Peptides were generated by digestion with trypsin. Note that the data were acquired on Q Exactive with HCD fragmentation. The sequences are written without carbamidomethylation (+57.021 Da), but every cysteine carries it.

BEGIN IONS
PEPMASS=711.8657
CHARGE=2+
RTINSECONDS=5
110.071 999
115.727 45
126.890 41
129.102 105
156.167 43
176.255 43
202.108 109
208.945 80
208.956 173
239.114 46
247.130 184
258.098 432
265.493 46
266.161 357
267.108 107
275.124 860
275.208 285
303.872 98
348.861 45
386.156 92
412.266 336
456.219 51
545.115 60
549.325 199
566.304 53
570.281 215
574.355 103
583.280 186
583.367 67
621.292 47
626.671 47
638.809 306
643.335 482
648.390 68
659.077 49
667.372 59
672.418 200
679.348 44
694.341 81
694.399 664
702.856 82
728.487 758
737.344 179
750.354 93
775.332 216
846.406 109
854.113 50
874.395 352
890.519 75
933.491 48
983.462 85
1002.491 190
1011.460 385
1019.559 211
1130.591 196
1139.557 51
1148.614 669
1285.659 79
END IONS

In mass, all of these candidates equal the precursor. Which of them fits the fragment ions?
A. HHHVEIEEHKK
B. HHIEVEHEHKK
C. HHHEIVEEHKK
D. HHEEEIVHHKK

HHEEEIVHHKK, listed as D.

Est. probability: 99%
Annotated peaks: immonium H 110.071, y1-H2O 129.102, internal-HE-CO 239.114, a2 247.130, internal-HK 266.161, internal-HE 267.108, b2 275.124, y2 275.208, b3-H2O 386.156, y3 412.266, y4 549.325, b10++ 638.809, y10++ 643.335, y5 648.390, prec-H2O++ 702.856, b6 775.332, a7 846.406, b7 874.395, y7 890.519, a8 983.462, b8 1011.460, y8 1019.559, y9-H2O 1130.591, y9 1148.614, y10 1285.659